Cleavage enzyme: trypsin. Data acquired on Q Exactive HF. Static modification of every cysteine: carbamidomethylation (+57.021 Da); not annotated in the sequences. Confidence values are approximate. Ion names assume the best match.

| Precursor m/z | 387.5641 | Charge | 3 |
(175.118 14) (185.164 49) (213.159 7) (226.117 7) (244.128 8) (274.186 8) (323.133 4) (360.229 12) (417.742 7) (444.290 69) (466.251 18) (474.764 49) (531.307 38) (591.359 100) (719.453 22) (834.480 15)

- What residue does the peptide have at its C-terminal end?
  R, arginine.

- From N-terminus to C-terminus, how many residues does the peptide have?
  Number of residues: 10.

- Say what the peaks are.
  175.118 is y1, 185.164 is a2, 213.159 is b2, 244.128 is int DK, 274.186 is y2, 360.229 is y6(2+), 417.742 is y7(2+), 444.290 is y4, 466.251 is y8-NH3(2+), 474.764 is y8(2+), 531.307 is y9(2+), 591.359 is y5, 719.453 is y6, 834.480 is y7

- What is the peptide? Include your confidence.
    VLNDKFGIVR, probability 0.99